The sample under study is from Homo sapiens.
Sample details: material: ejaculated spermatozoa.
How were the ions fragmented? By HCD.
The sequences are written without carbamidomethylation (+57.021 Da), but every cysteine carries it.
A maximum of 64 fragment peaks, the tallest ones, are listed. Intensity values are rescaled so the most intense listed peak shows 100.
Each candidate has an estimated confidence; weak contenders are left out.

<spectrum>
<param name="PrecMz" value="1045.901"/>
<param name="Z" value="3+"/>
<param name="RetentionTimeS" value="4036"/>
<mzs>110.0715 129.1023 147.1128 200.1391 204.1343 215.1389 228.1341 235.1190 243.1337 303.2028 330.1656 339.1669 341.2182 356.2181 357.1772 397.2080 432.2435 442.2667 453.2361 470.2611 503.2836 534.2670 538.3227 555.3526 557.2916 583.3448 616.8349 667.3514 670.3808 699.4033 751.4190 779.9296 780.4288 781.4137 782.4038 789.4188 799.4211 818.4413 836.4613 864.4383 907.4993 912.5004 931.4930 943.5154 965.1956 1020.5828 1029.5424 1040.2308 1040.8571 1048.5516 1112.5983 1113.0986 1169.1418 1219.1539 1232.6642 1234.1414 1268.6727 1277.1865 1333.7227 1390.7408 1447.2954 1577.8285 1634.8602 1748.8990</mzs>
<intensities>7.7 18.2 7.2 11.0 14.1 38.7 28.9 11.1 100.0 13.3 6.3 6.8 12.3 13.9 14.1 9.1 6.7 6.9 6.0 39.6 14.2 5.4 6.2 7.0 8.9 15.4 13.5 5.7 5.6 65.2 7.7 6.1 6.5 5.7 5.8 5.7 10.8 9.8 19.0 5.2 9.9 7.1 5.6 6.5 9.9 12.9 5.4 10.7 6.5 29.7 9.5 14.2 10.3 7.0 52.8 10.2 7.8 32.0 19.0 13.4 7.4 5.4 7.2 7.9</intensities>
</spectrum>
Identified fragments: 110.0715: imm(H), 129.1023: y1-H2O, 147.1128: y1, 200.1391: internal IN-CO, 204.1343: y2, 215.1389: a2, 228.1341: internal IN, 235.1190: internal PH, 243.1337: b2, 303.2028: y3, 330.1656: internal LSE, 339.1669: internal EIN-H2O, 341.2182: internal INL, 356.2181: b3, 357.1772: internal EIN, 397.2080: internal PDLA, 432.2435: y4, 442.2667: a4, 453.2361: b4-NH3, 470.2611: b4, 503.2836: y5, 534.2670: internal PDLAH, 555.3526: a5, 583.3448: b5, 616.8349: y12^2, 670.3808: b6, 699.4033: y7, 751.4190: b13^2, 779.9296: b14^2, 780.4288: b14^2 M+1, 781.4137: b7-H2O, 789.4188: y15^2, 799.4211: b7, 836.4613: y8, 907.4993: y9, 912.5004: b8, 931.4930: y18^2, 943.5154: b17-H2O^2, 965.1956: y27^3, 1020.5828: y10, 1040.2308: p-NH3^3, 1048.5516: y20^2, 1112.5983: y21^2, 1113.0986: y21^2 M+1, 1169.1418: y22^2, 1219.1539: b22^2, 1232.6642: y12, 1268.6727: y24-NH3^2, 1277.1865: y24^2, 1333.7227: y13, 1390.7408: y26^2, 1447.2954: y27^2, 1577.8285: y15, 1634.8602: y16, 1748.8990: y17
Potential peptides:
  IEINLSELKPHINGPFTPDLAHPVAEVGK	0.99
PTMs: none
Formula: C143H227N37O42
Measured neutral mass: 3134.681 Da